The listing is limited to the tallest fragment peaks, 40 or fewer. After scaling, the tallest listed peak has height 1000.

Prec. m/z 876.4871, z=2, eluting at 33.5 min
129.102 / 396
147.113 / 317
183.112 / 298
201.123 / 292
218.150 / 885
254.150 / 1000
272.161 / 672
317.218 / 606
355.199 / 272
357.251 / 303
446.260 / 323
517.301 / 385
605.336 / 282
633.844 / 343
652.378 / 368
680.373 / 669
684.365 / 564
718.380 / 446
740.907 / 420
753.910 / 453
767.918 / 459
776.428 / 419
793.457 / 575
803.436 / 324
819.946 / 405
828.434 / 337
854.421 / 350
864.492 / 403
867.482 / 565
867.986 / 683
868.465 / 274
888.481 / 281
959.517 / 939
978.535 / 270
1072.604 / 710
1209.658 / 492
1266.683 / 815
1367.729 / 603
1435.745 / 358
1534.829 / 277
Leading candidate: ISALTGHLANKEAEVAK
Estimated probability: 0.99
Modifications: none | Monoisotopic mass: 1750.9577 Da | Organism: Mus musculus | Observed mass: 1750.960 Da | Order not shown by the fragments: K11-E12
Fragment matches:
y1: 147.113
y2: 218.150
y3: 317.218
y4: 446.260
y5: 517.301
y8: 888.481
y9: 959.517
y10: 1072.604
y11: 1209.658
y11 2+: 605.336
y12: 1266.683
y12 2+: 633.844
y13: 1367.729
y13 2+: 684.365
y14 2+: 740.907
y15 2+: 776.428
y16 2+: 819.946
b2: 201.123
b3: 272.161
b7: 680.373
b8: 793.457
b9: 864.492
b10: 978.535
b14: 1435.745
b14 2+: 718.380
b15: 1534.829
b15 2+: 767.918
b16 2+: 803.436
y1-H2O: 129.102
b2-H2O: 183.112
b3-H2O: 254.150
a7: 652.378
precursor-H2O 2+: 867.482
precursor-H2O 2+ M+1: 867.986

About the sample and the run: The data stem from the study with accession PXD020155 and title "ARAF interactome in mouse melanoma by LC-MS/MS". Taxon: Mus musculus. Protein cleavage by trypsin. These are HCD spectra acquired on Q Exactive HF-X.